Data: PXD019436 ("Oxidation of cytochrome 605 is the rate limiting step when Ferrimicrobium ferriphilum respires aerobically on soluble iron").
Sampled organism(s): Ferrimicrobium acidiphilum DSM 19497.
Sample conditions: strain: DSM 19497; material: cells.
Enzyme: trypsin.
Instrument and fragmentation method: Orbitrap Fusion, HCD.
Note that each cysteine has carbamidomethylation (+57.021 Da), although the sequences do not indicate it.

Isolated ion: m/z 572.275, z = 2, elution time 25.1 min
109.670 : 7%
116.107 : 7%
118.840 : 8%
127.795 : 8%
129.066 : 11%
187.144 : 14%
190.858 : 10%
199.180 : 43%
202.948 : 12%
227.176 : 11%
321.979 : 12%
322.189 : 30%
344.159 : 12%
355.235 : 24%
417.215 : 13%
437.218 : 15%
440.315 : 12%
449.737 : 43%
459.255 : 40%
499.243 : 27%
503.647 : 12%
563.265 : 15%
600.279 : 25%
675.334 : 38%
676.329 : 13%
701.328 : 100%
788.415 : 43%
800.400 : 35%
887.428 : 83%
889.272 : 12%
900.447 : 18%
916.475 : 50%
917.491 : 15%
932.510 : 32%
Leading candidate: AGQSVTYDFR
Probability correct: 99%
Chemical formula: C50H74N14O17
Theoretical neutral mass: 1142.5356 Da
Intensity explained: 40%
Protein: DUF7507 domain-containing protein (FEAC_09300, A0A0D8FVB6)
Neutral mass: 1142.535 Da
Assigned peaks: 129.066 = b2 | 322.189 = y2 | 344.159 = b4 | 437.218 = y3 | 499.243 = y8-H2O^2 | 600.279 = y4 | 701.328 = y5 | 800.400 = y6 | 887.428 = y7